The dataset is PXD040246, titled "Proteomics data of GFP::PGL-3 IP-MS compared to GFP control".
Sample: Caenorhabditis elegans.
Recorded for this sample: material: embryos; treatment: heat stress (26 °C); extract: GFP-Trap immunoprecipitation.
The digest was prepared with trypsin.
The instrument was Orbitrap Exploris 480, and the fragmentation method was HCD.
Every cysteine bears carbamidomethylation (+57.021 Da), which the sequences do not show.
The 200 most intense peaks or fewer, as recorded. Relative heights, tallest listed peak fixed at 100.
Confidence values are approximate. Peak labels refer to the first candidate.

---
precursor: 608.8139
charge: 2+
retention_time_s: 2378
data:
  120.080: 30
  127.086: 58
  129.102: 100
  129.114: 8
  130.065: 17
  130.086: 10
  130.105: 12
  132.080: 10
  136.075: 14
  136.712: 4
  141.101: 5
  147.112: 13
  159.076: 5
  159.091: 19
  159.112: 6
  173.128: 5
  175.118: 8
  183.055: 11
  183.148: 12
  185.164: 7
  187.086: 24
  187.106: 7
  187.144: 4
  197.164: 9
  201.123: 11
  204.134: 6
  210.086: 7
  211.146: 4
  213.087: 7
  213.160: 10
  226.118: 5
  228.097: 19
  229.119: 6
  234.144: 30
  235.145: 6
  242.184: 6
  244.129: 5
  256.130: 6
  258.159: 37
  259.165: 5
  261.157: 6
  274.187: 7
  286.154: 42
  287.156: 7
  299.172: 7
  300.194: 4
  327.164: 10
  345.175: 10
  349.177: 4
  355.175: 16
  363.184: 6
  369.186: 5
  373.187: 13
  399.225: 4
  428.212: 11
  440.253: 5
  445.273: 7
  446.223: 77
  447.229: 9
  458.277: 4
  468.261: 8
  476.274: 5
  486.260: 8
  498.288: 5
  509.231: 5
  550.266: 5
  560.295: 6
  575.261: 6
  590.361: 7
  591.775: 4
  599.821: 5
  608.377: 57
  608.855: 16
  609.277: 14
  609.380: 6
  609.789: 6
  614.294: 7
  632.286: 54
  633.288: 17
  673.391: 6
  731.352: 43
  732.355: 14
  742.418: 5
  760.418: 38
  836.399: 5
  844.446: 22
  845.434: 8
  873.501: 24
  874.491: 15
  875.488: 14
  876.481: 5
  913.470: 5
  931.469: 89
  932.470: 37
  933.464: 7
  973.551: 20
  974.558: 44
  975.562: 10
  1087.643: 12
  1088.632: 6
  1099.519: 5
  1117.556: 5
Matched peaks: 147.112 (y1+), 234.144 (y2+), 446.223 (y4+), 575.261 (y5+), 632.286 (y6+), 731.352 (y7+), 844.446 (y8+), 931.469 (y9+), 1117.556 (y10+), 286.154 (b2+), 373.187 (b3+), 129.102 (y1-H2O+), 130.086 (y1-NH3+), 428.212 (y4-H2O+), 913.470 (y9-H2O+), 550.266 (y10-H2O++), 355.175 (b3-H2O+), 468.261 (b4-H2O+), 258.159 (a2+), 173.128 (SL-CO internal), 185.164 (LV-CO internal), 201.123 (SL internal), 213.087 (PD internal), 213.160 (LV internal), 399.225 (LVGE internal), 159.091 (immonium W), 235.145 (y2+ M+1), 259.165 (a2+ M+1), 287.156 (b2+ M+1), 447.229 (y4+ M+1), 633.288 (y6+ M+1), 732.355 (y7+ M+1), 932.470 (y9+ M+1)
Ranking:
- VWSLVGEPDSK (confident, 99%)
Formula: C55H85N13O18
Intensity explained: 50%
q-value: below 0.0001
Protein's organism: Caenorhabditis elegans
Neutral mass: 1215.613 Da